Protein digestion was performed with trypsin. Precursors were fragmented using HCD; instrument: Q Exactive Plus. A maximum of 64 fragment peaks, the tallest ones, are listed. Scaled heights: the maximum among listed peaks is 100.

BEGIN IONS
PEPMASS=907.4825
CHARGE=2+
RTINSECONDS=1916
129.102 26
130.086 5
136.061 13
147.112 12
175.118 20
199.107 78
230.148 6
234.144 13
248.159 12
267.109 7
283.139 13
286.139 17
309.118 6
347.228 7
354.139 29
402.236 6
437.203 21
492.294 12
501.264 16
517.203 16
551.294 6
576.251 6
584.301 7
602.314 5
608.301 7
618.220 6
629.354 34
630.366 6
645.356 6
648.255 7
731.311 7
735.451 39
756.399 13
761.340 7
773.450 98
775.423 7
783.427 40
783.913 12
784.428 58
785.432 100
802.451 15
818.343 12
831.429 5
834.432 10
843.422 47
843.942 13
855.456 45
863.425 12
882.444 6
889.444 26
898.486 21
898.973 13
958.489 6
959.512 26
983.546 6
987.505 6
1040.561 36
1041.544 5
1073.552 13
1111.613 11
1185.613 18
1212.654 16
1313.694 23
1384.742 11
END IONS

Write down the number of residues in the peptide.
Number of residues: 18.

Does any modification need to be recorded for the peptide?
Nope.

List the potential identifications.
KTEAATTAGKPEPNAVTK (confident)

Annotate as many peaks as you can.
y(1)-H2O = 129.102, y(1)-NH3 = 130.086, y(1) = 147.112, b(2) = 230.148, y(2) = 248.159, internal PNA = 283.139, y(3) = 347.228, b(5) = 501.264, b(6)-H2O = 584.301, b(6) = 602.314, internal PEPNAV = 608.301, y(6) = 629.354, b(16)^2+ = 783.913, b(9) = 831.429, b(17)^2+ = 834.432, y(8) = 855.456, p-H2O^2+ = 898.486, p-NH3^2+ = 898.973, b(10) = 959.512, y(9) = 983.546, y(10) = 1040.561, y(11) = 1111.613, b(12) = 1185.613, y(12) = 1212.654, y(13) = 1313.694, y(14) = 1384.742

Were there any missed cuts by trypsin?
1, located after K1.

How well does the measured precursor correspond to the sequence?
Expected m/z 907.4863; deviation -4.2 ppm.